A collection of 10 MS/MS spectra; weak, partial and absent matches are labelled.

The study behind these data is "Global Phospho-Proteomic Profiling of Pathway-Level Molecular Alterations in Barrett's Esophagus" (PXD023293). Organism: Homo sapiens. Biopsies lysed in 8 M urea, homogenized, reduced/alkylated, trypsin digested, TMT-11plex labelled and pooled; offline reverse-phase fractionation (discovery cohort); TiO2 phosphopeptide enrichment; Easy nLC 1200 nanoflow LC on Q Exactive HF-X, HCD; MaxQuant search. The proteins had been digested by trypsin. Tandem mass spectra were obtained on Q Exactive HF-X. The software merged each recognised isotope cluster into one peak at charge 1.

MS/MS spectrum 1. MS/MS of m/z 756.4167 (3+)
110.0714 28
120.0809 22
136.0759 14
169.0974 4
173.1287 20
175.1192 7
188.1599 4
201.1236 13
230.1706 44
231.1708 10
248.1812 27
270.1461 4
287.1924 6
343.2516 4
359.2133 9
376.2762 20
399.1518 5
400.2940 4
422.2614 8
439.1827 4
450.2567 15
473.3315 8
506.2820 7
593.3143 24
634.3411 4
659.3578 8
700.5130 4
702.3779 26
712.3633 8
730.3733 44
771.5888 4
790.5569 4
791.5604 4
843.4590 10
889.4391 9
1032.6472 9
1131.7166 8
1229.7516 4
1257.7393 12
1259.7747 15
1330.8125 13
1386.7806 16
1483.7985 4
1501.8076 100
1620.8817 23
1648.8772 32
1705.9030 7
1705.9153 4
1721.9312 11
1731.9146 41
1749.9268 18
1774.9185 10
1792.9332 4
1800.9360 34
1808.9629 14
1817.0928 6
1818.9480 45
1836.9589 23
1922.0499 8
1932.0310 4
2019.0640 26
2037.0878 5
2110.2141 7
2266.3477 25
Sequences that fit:
- (+229.16)-EFSHLGK(+229.16)EDFTSLSLV [0.99]
Residues the ladder does not order: G6-K7, L13-S14, L15-V16
Ions assigned:
110.0714 28 imm(H)
120.0809 22 imm(F)
136.0759 14 ?
169.0974 4 ?
173.1287 20 int SL-CO
175.1192 7 ?
188.1599 4 ?
201.1236 13 int SL
230.1706 44 tag ion
231.1708 10 y2
248.1812 27 ?
270.1461 4 ?
287.1924 6 ?
343.2516 4 ?
359.2133 9 b1
376.2762 20 ?
399.1518 5 ?
400.2940 4 ?
422.2614 8 ?
439.1827 4 ?
450.2567 15 ?
473.3315 8 ?
506.2820 7 b2
593.3143 24 b3
634.3411 4 ?
659.3578 8 int GK(+229.16)ED
700.5130 4 ?
702.3779 26 a4
712.3633 8 b4-H2O
730.3733 44 b4
771.5888 4 ?
790.5569 4 ?
791.5604 4 ?
843.4590 10 b5
889.4391 9 ?
1032.6472 9 ?
1131.7166 8 ?
1229.7516 4 ?
1257.7393 12 b7
1259.7747 15 ?
1330.8125 13 ?
1386.7806 16 b8
1483.7985 4 b9-H2O
1501.8076 100 b9
1620.8817 23 a10
1648.8772 32 b10
1705.9030 7 ?
1705.9153 4 ?
1721.9312 11 a11
1731.9146 41 b11-H2O
1749.9268 18 b11
1774.9185 10 ?
1792.9332 4 ?
1800.9360 34 ?
1808.9629 14 a12
1817.0928 6 ?
1818.9480 45 b12-H2O
1836.9589 23 b12
1922.0499 8 ?
1932.0310 4 b13-H2O
2019.0640 26 b14-H2O
2037.0878 5 b14
2110.2141 7 ?
2266.3477 25 ?

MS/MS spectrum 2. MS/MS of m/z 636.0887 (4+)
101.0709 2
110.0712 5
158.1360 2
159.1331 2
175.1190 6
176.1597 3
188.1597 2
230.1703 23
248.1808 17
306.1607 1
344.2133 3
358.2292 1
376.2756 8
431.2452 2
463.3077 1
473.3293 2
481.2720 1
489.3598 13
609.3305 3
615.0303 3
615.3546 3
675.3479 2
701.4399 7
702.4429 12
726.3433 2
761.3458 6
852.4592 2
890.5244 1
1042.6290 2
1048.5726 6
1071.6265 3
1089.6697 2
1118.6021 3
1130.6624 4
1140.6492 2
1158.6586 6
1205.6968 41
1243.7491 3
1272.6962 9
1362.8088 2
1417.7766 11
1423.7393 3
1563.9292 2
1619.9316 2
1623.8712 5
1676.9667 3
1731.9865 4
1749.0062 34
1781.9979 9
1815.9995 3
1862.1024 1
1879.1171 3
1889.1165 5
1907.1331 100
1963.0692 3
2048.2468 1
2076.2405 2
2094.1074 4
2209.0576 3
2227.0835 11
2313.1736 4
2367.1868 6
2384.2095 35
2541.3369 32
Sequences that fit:
- (+229.16)-GAQC(+57.02)DK(+229.16)PNK(+229.16)EFMLC(+57.02)R [0.85]
Residues the ladder does not order: G1-A2, Q3-D5, P7-E10, L13-C14
Ions assigned:
101.0709 2 imm(Q)
110.0712 5 ?
158.1360 2 ?
159.1331 2 ?
175.1190 6 y1
176.1597 3 ?
188.1597 2 ?
230.1703 23 tag ion
248.1808 17 ?
306.1607 1 ?
344.2133 3 ?
358.2292 1 b2
376.2756 8 ?
431.2452 2 ?
463.3077 1 ?
473.3293 2 ?
481.2720 1 ?
489.3598 13 ?
609.3305 3 ?
615.0303 3 ?
615.3546 3 ?
675.3479 2 ?
701.4399 7 ?
702.4429 12 ?
726.3433 2 y5
761.3458 6 b5
852.4592 2 ?
890.5244 1 ?
1042.6290 2 ?
1048.5726 6 ?
1071.6265 3 ?
1089.6697 2 ?
1118.6021 3 b6
1130.6624 4 ?
1140.6492 2 ?
1158.6586 6 ?
1205.6968 41 ?
1243.7491 3 ?
1272.6962 9 ?
1362.8088 2 ?
1417.7766 11 ?
1423.7393 3 y9
1563.9292 2 ?
1619.9316 2 ?
1623.8712 5 ?
1676.9667 3 ?
1731.9865 4 ?
1749.0062 34 ?
1781.9979 9 ?
1815.9995 3 b10
1862.1024 1 ?
1879.1171 3 ?
1889.1165 5 ?
1907.1331 100 ?
1963.0692 3 b11
2048.2468 1 ?
2076.2405 2 ?
2094.1074 4 b12
2209.0576 3 ?
2227.0835 11 ?
2313.1736 4 ?
2367.1868 6 ?
2384.2095 35 ?
2541.3369 32 precursor

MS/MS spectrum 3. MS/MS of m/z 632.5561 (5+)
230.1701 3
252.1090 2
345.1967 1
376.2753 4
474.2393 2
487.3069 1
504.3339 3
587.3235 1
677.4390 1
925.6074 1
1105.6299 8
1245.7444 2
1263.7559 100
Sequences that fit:
- NHSTVTVEEAK(+229.16)AEK(+229.16)ETELSLQK(+229.16) [0.60]
Ions assigned:
230.1701 3 tag ion
252.1090 2 b2
345.1967 1 ?
376.2753 4 y1
474.2393 2 ?
487.3069 1 y2-NH3
504.3339 3 y2
587.3235 1 ?
677.4390 1 ?
925.6074 1 ?
1105.6299 8 ?
1245.7444 2 ?
1263.7559 100 ?

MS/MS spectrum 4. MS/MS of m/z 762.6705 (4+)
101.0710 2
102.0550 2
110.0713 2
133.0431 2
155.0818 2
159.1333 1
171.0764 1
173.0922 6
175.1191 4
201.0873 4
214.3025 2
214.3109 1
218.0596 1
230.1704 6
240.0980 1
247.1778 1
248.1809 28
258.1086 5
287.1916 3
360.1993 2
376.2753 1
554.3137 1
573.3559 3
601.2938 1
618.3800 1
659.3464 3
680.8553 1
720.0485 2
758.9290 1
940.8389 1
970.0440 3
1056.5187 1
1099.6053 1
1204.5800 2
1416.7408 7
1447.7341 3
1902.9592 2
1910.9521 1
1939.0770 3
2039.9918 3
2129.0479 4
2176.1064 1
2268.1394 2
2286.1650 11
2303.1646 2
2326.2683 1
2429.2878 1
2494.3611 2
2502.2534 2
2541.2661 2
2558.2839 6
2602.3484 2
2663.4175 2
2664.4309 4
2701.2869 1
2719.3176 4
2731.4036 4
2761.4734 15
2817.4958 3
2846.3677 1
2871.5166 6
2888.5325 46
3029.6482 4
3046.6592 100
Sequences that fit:
- (+229.16)-GPP(+15.99)GPAGANGAP(+15.99)GLRGGAGEP(+15.99)GK(+229.16)NGAK(+229.16) [0.35]
Ions assigned:
101.0710 2 ?
102.0550 2 imm(E)
110.0713 2 ?
133.0431 2 ?
155.0818 2 ?
159.1333 1 ?
171.0764 1 ?
173.0922 6 ?
175.1191 4 ?
201.0873 4 ?
214.3025 2 ?
214.3109 1 ?
218.0596 1 ?
230.1704 6 tag ion
240.0980 1 ?
247.1778 1 ?
248.1809 28 ?
258.1086 5 ?
287.1916 3 b1
360.1993 2 ?
376.2753 1 y1
554.3137 1 b4
573.3559 3 y7²⁺
601.2938 1 ?
618.3800 1 y4
659.3464 3 ?
680.8553 1 ?
720.0485 2 ?
758.9290 1 y12²⁺
940.8389 1 ?
970.0440 3 y16-NH3²⁺
1056.5187 1 ?
1099.6053 1 y19²⁺
1204.5800 2 ?
1416.7408 7 ?
1447.7341 3 ?
1902.9592 2 b20
1910.9521 1 ?
1939.0770 3 y16-NH3
2039.9918 3 ?
2129.0479 4 ?
2176.1064 1 ?
2268.1394 2 ?
2286.1650 11 ?
2303.1646 2 ?
2326.2683 1 y21
2429.2878 1 ?
2494.3611 2 y23
2502.2534 2 ?
2541.2661 2 ?
2558.2839 6 ?
2602.3484 2 ?
2663.4175 2 ?
2664.4309 4 y25
2701.2869 1 ?
2719.3176 4 ?
2731.4036 4 ?
2761.4734 15 y26
2817.4958 3 ?
2846.3677 1 ?
2871.5166 6 ?
2888.5325 46 ?
3029.6482 4 ?
3046.6592 100 ?

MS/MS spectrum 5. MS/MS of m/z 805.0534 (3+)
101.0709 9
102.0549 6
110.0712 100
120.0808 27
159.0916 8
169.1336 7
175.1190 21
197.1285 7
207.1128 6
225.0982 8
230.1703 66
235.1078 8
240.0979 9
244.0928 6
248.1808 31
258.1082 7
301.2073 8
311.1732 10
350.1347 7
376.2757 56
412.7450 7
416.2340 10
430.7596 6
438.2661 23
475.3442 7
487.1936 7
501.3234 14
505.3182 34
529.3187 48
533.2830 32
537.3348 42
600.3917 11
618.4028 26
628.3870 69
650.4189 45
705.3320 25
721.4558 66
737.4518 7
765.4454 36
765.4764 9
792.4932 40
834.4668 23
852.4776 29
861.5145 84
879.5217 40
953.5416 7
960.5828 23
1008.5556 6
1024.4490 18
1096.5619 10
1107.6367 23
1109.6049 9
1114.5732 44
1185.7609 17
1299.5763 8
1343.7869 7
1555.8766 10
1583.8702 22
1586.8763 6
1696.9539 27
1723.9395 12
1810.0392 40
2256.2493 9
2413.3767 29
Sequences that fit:
- (+229.16)-EGLVHSFDFQGFN(+0.98)GDWTAR [0.95]
Residues the ladder does not order: E1-G2, F7-D8, F9-Q10, G11-N13, G14-D15, W16-A18
Ions assigned:
101.0709 9 imm(Q)
102.0549 6 imm(E)
110.0712 100 imm(H)
120.0808 27 imm(F)
159.0916 8 imm(W)
169.1336 7 ?
175.1190 21 y1
197.1285 7 ?
207.1128 6 ?
225.0982 8 ?
230.1703 66 tag ion
235.1078 8 ?
240.0979 9 ?
244.0928 6 ?
248.1808 31 ?
258.1082 7 ?
301.2073 8 ?
311.1732 10 ?
350.1347 7 int SFD
376.2757 56 ?
412.7450 7 ?
416.2340 10 b2
430.7596 6 ?
438.2661 23 ?
475.3442 7 ?
487.1936 7 int HSFD
501.3234 14 a3
505.3182 34 ?
529.3187 48 b3
533.2830 32 y4
537.3348 42 ?
600.3917 11 a4
618.4028 26 ?
628.3870 69 b4
650.4189 45 ?
705.3320 25 y6
721.4558 66 ?
737.4518 7 a5
765.4454 36 b5
765.4764 9 ?
792.4932 40 ?
834.4668 23 b6-H2O
852.4776 29 b6
861.5145 84 ?
879.5217 40 ?
953.5416 7 ?
960.5828 23 ?
1008.5556 6 ?
1024.4490 18 y9
1096.5619 10 b8-H2O
1107.6367 23 ?
1109.6049 9 ?
1114.5732 44 b8
1185.7609 17 ?
1299.5763 8 y11
1343.7869 7 ?
1555.8766 10 ?
1583.8702 22 ?
1586.8763 6 ?
1696.9539 27 ?
1723.9395 12 ?
1810.0392 40 ?
2256.2493 9 ?
2413.3767 29 ?

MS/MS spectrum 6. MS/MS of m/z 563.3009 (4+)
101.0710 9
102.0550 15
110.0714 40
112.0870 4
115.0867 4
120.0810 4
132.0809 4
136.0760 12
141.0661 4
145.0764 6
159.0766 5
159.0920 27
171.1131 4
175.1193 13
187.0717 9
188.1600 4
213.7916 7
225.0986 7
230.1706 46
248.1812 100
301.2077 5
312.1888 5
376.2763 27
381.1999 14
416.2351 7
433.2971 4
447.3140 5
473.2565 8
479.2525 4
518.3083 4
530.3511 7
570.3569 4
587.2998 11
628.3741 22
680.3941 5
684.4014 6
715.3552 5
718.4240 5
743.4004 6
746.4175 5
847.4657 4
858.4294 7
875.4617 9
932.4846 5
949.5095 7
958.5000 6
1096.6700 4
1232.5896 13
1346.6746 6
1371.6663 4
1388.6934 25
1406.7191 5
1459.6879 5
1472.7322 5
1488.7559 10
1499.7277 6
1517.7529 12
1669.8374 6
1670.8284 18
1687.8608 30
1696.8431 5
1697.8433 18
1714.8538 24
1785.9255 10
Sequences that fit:
- (+229.16)-ADGNQAQLAMSHLNGHK(+229.16) [0.95]
Residues the ladder does not order: A6-S11, H12-L13, G15-H16
Ions assigned:
101.0710 9 imm(Q)
102.0550 15 ?
110.0714 40 imm(H)
112.0870 4 ?
115.0867 4 ?
120.0810 4 ?
132.0809 4 ?
136.0760 12 ?
141.0661 4 ?
145.0764 6 ?
159.0766 5 ?
159.0920 27 ?
171.1131 4 ?
175.1193 13 ?
187.0717 9 ?
188.1600 4 ?
213.7916 7 ?
225.0986 7 ?
230.1706 46 tag ion
248.1812 100 ?
301.2077 5 b1
312.1888 5 y6³⁺
376.2763 27 y1
381.1999 14 ?
416.2351 7 b2
433.2971 4 ?
447.3140 5 ?
473.2565 8 b3
479.2525 4 ?
518.3083 4 ?
530.3511 7 ?
570.3569 4 y3
587.2998 11 b4
628.3741 22 ?
680.3941 5 ?
684.4014 6 y4
715.3552 5 b5
718.4240 5 ?
743.4004 6 ?
746.4175 5 ?
847.4657 4 ?
858.4294 7 ?
875.4617 9 ?
932.4846 5 ?
949.5095 7 ?
958.5000 6 ?
1096.6700 4 ?
1232.5896 13 ?
1346.6746 6 ?
1371.6663 4 ?
1388.6934 25 ?
1406.7191 5 ?
1459.6879 5 ?
1472.7322 5 ?
1488.7559 10 ?
1499.7277 6 ?
1517.7529 12 ?
1669.8374 6 ?
1670.8284 18 ?
1687.8608 30 ?
1696.8431 5 ?
1697.8433 18 ?
1714.8538 24 ?
1785.9255 10 ?

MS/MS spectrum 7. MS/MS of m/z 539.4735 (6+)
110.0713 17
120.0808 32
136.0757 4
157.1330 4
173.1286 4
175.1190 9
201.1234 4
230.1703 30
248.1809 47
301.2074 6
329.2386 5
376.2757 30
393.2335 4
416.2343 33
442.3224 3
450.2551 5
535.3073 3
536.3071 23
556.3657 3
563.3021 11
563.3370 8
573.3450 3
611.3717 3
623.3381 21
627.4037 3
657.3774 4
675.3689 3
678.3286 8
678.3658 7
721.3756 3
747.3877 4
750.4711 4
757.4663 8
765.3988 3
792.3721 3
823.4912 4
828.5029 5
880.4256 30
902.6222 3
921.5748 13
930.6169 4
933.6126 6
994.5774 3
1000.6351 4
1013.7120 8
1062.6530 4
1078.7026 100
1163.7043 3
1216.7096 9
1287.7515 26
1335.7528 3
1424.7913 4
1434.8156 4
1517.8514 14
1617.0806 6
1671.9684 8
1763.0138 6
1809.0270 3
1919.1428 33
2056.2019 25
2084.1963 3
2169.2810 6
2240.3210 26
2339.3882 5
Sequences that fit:
- (+229.16)-K(+229.16)LYHSEAFTVNFGDTEEAK(+229.16)K(+229.16) selected as M+1 [0.90]
Residues the ladder does not order: K1-H4, S5-E6, T9-F12, G13-D14, E17-K19
Ions assigned:
110.0713 17 imm(H)
120.0808 32 imm(F)
136.0757 4 imm(Y)
157.1330 4 ?
173.1286 4 ?
175.1190 9 ?
201.1234 4 ?
230.1703 30 tag ion
248.1809 47 ?
301.2074 6 ?
329.2386 5 ?
376.2757 30 y1
393.2335 4 ?
416.2343 33 ?
442.3224 3 ?
450.2551 5 ?
535.3073 3 ?
536.3071 23 precursor-H2O⁶⁺
556.3657 3 ?
563.3021 11 ?
563.3370 8 ?
573.3450 3 y6-H2O²⁺
611.3717 3 ?
623.3381 21 ?
627.4037 3 ?
657.3774 4 ?
675.3689 3 ?
678.3286 8 ?
678.3658 7 ?
721.3756 3 ?
747.3877 4 ?
750.4711 4 ?
757.4663 8 ?
765.3988 3 ?
792.3721 3 ?
823.4912 4 ?
828.5029 5 ?
880.4256 30 ?
902.6222 3 ?
921.5748 13 ?
930.6169 4 ?
933.6126 6 y4
994.5774 3 ?
1000.6351 4 b4
1013.7120 8 ?
1062.6530 4 y5
1078.7026 100 ?
1163.7043 3 y6
1216.7096 9 b6
1287.7515 26 b7
1335.7528 3 y8
1424.7913 4 ?
1434.8156 4 b8
1517.8514 14 b9-H2O
1617.0806 6 ?
1671.9684 8 ?
1763.0138 6 ?
1809.0270 3 ?
1919.1428 33 ?
2056.2019 25 ?
2084.1963 3 ?
2169.2810 6 ?
2240.3210 26 ?
2339.3882 5 ?

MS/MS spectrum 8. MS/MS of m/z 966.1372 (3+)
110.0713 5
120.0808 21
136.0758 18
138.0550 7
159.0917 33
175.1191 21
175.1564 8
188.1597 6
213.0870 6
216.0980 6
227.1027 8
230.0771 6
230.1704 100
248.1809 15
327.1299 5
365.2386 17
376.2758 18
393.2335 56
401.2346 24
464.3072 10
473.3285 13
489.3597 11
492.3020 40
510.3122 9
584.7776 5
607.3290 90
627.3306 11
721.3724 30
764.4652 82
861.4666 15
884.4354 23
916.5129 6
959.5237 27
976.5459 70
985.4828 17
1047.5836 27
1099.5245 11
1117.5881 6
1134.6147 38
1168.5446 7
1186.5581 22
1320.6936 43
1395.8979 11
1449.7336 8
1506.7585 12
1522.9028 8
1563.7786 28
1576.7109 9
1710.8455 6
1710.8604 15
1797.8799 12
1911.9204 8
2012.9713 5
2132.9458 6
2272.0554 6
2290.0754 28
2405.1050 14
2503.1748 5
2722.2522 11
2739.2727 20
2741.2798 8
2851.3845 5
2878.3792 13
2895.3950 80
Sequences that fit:
- (+229.16)-YVN(+0.98)NYTNSFGGEWSAPDTMK(+229.16)R [0.99]
Residues the ladder does not order: P16-D17, T18-K20
Ions assigned:
110.0713 5 ?
120.0808 21 imm(F)
136.0758 18 imm(Y)
138.0550 7 ?
159.0917 33 imm(W)
175.1191 21 y1
175.1564 8 ?
188.1597 6 ?
213.0870 6 int PD
216.0980 6 int TN
227.1027 8 ?
230.0771 6 int N(+0.98)N
230.1704 100 tag ion
248.1809 15 ?
327.1299 5 ?
365.2386 17 a1
376.2758 18 ?
393.2335 56 b1
401.2346 24 ?
464.3072 10 a2
473.3285 13 ?
489.3597 11 ?
492.3020 40 b2
510.3122 9 ?
584.7776 5 ?
607.3290 90 b3
627.3306 11 ?
721.3724 30 b4
764.4652 82 y4
861.4666 15 ?
884.4354 23 b5
916.5129 6 ?
959.5237 27 y6-NH3
976.5459 70 y6
985.4828 17 b6
1047.5836 27 y7
1099.5245 11 b7
1117.5881 6 y8-NH3
1134.6147 38 y8
1168.5446 7 b8-H2O
1186.5581 22 b8
1320.6936 43 y9
1395.8979 11 ?
1449.7336 8 y10
1506.7585 12 y11
1522.9028 8 ?
1563.7786 28 y12
1576.7109 9 b12
1710.8455 6 y13
1710.8604 15 ?
1797.8799 12 y14
1911.9204 8 y15
2012.9713 5 y16
2132.9458 6 b17
2272.0554 6 y18-H2O
2290.0754 28 y18
2405.1050 14 y19
2503.1748 5 ?
2722.2522 11 ?
2739.2727 20 ?
2741.2798 8 ?
2851.3845 5 ?
2878.3792 13 ?
2895.3950 80 ?

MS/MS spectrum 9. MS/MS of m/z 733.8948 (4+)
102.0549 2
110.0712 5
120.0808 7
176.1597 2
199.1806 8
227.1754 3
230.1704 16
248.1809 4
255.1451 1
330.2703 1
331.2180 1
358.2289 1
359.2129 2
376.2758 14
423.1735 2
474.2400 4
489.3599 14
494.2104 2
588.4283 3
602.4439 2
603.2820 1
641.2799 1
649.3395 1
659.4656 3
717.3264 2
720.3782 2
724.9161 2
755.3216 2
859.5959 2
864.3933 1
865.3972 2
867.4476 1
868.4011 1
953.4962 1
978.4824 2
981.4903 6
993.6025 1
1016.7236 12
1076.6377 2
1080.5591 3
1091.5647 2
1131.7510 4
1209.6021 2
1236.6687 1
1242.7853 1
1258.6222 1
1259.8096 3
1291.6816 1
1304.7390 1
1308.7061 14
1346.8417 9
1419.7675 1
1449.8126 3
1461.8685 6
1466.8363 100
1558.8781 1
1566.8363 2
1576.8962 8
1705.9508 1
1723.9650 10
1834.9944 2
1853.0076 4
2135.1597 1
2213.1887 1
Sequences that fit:
- ILNNGHAFNVEFDDSQDK(+229.16)AVLK(+229.16) [0.99]
Residues the ladder does not order: N3-H6
Ions assigned:
102.0549 2 imm(E)
110.0712 5 imm(H)
120.0808 7 imm(F)
176.1597 2 ?
199.1806 8 a2
227.1754 3 b2
230.1704 16 tag ion
248.1809 4 ?
255.1451 1 ?
330.2703 1 ?
331.2180 1 ?
358.2289 1 ?
359.2129 2 ?
376.2758 14 y1
423.1735 2 int NNGH
474.2400 4 ?
489.3599 14 y2
494.2104 2 ?
588.4283 3 y3
602.4439 2 ?
603.2820 1 ?
641.2799 1 ?
649.3395 1 b6
659.4656 3 y4
717.3264 2 ?
720.3782 2 b7
724.9161 2 ?
755.3216 2 ?
859.5959 2 ?
864.3933 1 ?
865.3972 2 ?
867.4476 1 b8
868.4011 1 ?
953.4962 1 a9
978.4824 2 ?
981.4903 6 b9
993.6025 1 ?
1016.7236 12 y5
1076.6377 2 ?
1080.5591 3 b10
1091.5647 2 ?
1131.7510 4 y6
1209.6021 2 b11
1236.6687 1 ?
1242.7853 1 y7-NH3
1258.6222 1 ?
1259.8096 3 y7
1291.6816 1 ?
1304.7390 1 ?
1308.7061 14 ?
1346.8417 9 y8
1419.7675 1 ?
1449.8126 3 ?
1461.8685 6 y9
1466.8363 100 ?
1558.8781 1 y10-H2O
1566.8363 2 ?
1576.8962 8 y10
1705.9508 1 y11-H2O
1723.9650 10 y11
1834.9944 2 y12-H2O
1853.0076 4 y12
2135.1597 1 ?
2213.1887 1 y15

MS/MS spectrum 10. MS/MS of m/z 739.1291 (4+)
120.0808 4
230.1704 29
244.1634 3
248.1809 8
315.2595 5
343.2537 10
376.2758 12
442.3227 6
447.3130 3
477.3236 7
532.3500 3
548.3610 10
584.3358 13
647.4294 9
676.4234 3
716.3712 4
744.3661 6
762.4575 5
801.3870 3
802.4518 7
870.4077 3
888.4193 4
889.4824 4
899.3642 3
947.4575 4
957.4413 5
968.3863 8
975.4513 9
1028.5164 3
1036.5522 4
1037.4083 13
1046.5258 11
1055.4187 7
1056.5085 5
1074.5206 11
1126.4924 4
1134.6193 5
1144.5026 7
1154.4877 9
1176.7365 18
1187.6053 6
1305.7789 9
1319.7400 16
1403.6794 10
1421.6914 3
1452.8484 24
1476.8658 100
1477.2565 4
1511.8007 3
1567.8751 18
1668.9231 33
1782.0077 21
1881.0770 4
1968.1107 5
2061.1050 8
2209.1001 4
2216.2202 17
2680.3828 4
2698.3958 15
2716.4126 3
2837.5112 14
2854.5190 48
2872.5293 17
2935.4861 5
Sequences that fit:
- (+229.16)-RES(+79.97)C(+57.02)GSSVLTDFEGK(+229.16)DVATK(+229.16) [0.50]
Ions assigned:
120.0808 4 imm(F)
230.1704 29 tag ion
244.1634 3 ?
248.1809 8 ?
315.2595 5 ?
343.2537 10 ?
376.2758 12 y1
442.3227 6 ?
447.3130 3 ?
477.3236 7 y2
532.3500 3 ?
548.3610 10 y3
584.3358 13 b3-H3PO4
647.4294 9 y4
676.4234 3 ?
716.3712 4 ?
744.3661 6 b4-H3PO4
762.4575 5 y5
801.3870 3 b5-H3PO4
802.4518 7 ?
870.4077 3 ?
888.4193 4 b6-H3PO4
889.4824 4 ?
899.3642 3 b5
947.4575 4 ?
957.4413 5 ?
968.3863 8 b6-H2O
975.4513 9 b7-H3PO4
1028.5164 3 ?
1036.5522 4 ?
1037.4083 13 ?
1046.5258 11 ?
1055.4187 7 b7-H2O
1056.5085 5 ?
1074.5206 11 b8-H3PO4
1126.4924 4 ?
1134.6193 5 ?
1144.5026 7 ?
1154.4877 9 b8-H2O
1176.7365 18 y7
1187.6053 6 b9-H3PO4
1305.7789 9 y8
1319.7400 16 ?
1403.6794 10 b11-H3PO4
1421.6914 3 ?
1452.8484 24 y9
1476.8658 100 ?
1477.2565 4 precursor²⁺
1511.8007 3 ?
1567.8751 18 y10
1668.9231 33 y11
1782.0077 21 y12
1881.0770 4 y13
1968.1107 5 y14
2061.1050 8 ?
2209.1001 4 b16-H3PO4
2216.2202 17 ?
2680.3828 4 ?
2698.3958 15 ?
2716.4126 3 ?
2837.5112 14 ?
2854.5190 48 ?
2872.5293 17 ?
2935.4861 5 ?